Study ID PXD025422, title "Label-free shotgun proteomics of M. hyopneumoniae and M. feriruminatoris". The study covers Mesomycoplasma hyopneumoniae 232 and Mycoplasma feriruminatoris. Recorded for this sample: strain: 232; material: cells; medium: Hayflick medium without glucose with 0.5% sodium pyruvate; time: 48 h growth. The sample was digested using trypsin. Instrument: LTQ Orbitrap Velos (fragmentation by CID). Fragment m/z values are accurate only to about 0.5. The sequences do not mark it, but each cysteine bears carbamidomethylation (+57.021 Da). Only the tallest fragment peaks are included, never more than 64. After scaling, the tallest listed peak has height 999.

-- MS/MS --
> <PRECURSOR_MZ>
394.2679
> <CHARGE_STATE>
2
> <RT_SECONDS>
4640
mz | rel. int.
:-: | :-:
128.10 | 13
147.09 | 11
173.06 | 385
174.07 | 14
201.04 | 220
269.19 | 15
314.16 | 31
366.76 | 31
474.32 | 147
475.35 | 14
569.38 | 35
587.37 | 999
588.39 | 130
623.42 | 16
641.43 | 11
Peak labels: y1 = 147.09 | y4 = 474.32 | y5 = 587.37 | b2 = 201.04 | b3 = 314.16 | b6 = 641.43 | y5-H2O = 569.38 | b6-H2O = 623.42 | a2 = 173.06 | y4 13C = 475.35 | y5 13C = 588.39
Candidate: SLLTILK
Probability correct: 0.98
Mods: none
Elemental formula: C37H70N8O10
Monoisotopic mass: 786.5215 Da
Precursor mass error: -0.3 ppm
Matched intensity: 96%
From protein: Large ribosomal subunit protein uL2 (rplB, Q601L2)
Position in protein: 33-39